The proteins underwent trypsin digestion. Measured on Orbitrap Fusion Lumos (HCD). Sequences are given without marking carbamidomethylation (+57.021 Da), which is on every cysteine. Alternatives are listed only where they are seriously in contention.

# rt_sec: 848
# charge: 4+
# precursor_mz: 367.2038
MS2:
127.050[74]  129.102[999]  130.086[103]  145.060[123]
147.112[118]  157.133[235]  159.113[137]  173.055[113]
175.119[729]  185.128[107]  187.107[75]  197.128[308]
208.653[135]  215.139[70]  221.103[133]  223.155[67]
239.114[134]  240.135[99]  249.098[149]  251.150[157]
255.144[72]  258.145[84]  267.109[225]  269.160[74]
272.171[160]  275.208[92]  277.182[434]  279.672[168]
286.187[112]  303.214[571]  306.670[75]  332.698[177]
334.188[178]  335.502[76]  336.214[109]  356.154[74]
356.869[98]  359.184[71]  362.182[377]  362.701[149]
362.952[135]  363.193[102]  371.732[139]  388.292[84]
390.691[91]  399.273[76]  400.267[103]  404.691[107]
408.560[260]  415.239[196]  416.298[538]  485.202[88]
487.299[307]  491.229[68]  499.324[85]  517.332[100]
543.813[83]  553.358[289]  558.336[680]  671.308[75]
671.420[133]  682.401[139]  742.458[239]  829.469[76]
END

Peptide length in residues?
It contains 11 residues.

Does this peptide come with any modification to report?
None.

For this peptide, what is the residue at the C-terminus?
Arginine, R.

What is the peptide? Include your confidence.
1. ELHEKFEHLKR | secure

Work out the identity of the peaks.
m/z 175.119: y1
m/z 208.653: y3^2
m/z 215.139: a2
m/z 277.182: y4^2
m/z 286.187: y2-NH3
m/z 303.214: y2
m/z 306.670: y9^4
m/z 332.698: y5-H2O^2
m/z 362.182: b3-H2O
m/z 362.701: parent-H2O^4
m/z 362.952: parent-H2O^4 iso1
m/z 399.273: y3-NH3
m/z 408.560: y9^3
m/z 415.239: y6^2
m/z 416.298: y3
m/z 491.229: b4-H2O
m/z 553.358: y4
m/z 682.401: y5
m/z 829.469: y6